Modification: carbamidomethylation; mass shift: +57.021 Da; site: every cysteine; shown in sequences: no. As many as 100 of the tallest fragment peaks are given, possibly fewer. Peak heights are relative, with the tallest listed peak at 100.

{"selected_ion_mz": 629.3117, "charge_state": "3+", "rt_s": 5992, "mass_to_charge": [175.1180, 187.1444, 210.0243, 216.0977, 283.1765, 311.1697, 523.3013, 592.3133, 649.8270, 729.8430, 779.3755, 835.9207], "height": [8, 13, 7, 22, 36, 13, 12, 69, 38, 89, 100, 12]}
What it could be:
#1 GGTIVCN[Deamidated]GYKDREFIR, probability 90%
Mods: deamidation on N7
Formula: C81H128N24O26S
Monoisotopic mass: 1884.9152 Da
Error: -1.0 ppm
Cleavages seen: 6 of 15
Source protein: Biosynthetic arginine decarboxylase (speA, Q88QC7)
Precursor neutral mass: 1884.913 Da
Fragment matches:
175.1180 → y1
216.0977 → b3
311.1697 → b4-H2O
592.3133 → y9²⁺
649.8270 → y10²⁺
729.8430 → y11²⁺
779.3755 → y12²⁺
835.9207 → y13²⁺

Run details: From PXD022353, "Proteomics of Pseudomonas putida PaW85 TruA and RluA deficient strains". Sample from Pseudomonas putida KT2440. Conditions of this sample: strain: PaW85 (KT2440 isogenic); material: whole cells; genotype: truA deletion; medium: M9 glucose + casamino acids; time: mid-log phase. The proteins had been digested by trypsin. Acquisition instrument: LTQ Orbitrap XL.